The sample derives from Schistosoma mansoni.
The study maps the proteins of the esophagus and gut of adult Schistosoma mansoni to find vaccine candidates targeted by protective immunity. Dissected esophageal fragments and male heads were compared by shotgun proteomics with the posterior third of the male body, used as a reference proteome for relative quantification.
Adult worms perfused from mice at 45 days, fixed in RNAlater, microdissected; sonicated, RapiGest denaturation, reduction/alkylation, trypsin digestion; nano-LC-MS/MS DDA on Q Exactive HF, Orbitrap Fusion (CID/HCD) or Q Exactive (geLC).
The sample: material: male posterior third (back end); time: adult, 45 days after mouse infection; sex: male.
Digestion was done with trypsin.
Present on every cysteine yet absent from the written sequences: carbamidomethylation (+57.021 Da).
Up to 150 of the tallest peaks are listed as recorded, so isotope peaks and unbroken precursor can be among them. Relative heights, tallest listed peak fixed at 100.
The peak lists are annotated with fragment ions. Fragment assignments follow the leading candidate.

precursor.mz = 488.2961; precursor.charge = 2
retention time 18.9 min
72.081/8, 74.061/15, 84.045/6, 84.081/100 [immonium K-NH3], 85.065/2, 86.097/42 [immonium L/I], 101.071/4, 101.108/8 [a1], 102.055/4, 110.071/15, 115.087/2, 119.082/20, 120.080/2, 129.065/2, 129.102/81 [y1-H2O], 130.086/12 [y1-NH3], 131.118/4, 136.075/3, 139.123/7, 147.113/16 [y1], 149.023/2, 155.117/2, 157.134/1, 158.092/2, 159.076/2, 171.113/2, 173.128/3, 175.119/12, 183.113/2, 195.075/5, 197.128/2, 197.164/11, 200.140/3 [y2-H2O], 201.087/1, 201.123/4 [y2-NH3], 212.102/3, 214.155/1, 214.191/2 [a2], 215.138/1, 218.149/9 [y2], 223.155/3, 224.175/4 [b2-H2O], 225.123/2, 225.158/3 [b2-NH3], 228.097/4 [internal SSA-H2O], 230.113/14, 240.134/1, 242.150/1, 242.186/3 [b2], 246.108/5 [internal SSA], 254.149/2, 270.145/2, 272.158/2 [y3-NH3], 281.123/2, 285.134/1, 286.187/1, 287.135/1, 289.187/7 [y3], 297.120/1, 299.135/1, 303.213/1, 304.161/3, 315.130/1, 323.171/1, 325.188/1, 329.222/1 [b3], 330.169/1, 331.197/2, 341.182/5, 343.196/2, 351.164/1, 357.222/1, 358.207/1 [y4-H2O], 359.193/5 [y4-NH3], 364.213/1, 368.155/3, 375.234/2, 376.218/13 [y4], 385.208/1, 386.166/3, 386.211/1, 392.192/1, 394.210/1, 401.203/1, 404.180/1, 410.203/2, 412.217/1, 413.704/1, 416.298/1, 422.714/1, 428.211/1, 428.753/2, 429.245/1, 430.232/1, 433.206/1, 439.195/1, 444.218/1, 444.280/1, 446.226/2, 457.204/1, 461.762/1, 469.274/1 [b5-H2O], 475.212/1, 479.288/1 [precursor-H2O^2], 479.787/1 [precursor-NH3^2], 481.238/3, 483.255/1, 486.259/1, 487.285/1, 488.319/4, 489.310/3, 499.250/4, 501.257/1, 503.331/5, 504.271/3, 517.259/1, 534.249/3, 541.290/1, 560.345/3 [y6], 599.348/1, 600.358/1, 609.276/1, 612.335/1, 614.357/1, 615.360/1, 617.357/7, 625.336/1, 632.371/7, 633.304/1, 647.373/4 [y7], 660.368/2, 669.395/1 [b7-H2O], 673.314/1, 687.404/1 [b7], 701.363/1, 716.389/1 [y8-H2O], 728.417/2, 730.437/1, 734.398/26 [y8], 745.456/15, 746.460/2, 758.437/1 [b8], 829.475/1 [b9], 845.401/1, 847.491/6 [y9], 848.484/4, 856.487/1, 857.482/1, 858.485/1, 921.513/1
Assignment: KLSSALSAAK (prob. 99%)
PTMs: none; Calculated mass: 974.5760 Da; Precursor mass error: +1.6 ppm; Matched intensity: 55%; Bond coverage: 8 of 9; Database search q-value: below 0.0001; Protein: Malate dehydrogenase (G4V7Z7); Residues: 239-248; Organism: Schistosoma mansoni; Order not shown by the fragments: A5-L6
Probable co-eluting peptide: TQLESLRK, charge 2, m/z 487.78; its peaks: 230.113 b2; 303.213 y2; 343.196 b3; 416.298 y3; 503.331 y4; 632.371 y5; 745.456 y6